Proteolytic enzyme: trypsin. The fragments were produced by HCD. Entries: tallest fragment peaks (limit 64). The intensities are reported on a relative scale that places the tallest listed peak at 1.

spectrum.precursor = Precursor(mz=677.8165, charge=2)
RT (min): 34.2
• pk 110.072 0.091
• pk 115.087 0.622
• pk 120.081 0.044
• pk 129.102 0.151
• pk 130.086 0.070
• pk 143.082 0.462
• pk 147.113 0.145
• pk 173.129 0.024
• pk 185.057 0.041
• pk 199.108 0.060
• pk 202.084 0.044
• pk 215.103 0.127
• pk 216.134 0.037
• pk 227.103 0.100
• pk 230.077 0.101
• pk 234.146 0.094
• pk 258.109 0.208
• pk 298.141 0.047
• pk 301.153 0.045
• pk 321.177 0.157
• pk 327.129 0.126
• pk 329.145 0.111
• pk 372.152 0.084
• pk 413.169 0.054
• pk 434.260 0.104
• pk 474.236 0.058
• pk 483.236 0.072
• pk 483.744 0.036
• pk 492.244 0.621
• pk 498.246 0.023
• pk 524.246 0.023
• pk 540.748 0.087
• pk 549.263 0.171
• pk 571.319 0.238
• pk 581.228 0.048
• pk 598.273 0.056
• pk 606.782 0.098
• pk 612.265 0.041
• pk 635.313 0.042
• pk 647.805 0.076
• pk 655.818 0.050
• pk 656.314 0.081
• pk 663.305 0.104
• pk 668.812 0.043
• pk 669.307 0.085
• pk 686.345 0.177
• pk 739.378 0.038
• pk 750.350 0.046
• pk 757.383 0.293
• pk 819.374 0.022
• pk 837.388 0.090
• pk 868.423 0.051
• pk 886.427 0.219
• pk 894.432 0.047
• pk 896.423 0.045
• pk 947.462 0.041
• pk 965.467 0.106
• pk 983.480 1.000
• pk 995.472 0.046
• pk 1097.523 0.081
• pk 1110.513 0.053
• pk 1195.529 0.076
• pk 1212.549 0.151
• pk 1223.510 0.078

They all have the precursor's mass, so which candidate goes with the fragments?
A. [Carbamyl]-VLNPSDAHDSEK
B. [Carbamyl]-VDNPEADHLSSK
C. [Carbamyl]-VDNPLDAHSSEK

B fits best. b and y ion matches: 5 for A, 17 for B and 11 for C.

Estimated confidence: 99%
Marked peaks: imm(H) at 110.072, a1 at 115.087, y1-H2O at 129.102, y1-NH3 at 130.086, b1 at 143.082, y1 at 147.113, internal PE-CO at 199.108, internal DN-CO at 202.084, y2-H2O at 216.134, internal PE at 227.103, internal DN at 230.077, y2 at 234.146, b2 at 258.109, internal PEA at 298.141, y3 at 321.177, internal DNP at 327.129, b3 at 372.152, internal PEAD at 413.169, y4 at 434.260, y9-H2O++ at 483.236, y9++ at 492.244, y10-NH3++ at 540.748, y10++ at 549.263, y5 at 571.319, y11++ at 606.782, internal PEADHL at 663.305, p-H2O++ at 668.812, p-NH3++ at 669.307, y6 at 686.345, y7-H2O at 739.378, y7 at 757.383, y8-H2O at 868.423, y8 at 886.427, y9-H2O at 965.467, y9 at 983.480, y10 at 1097.523, y11-NH3 at 1195.529, y11 at 1212.549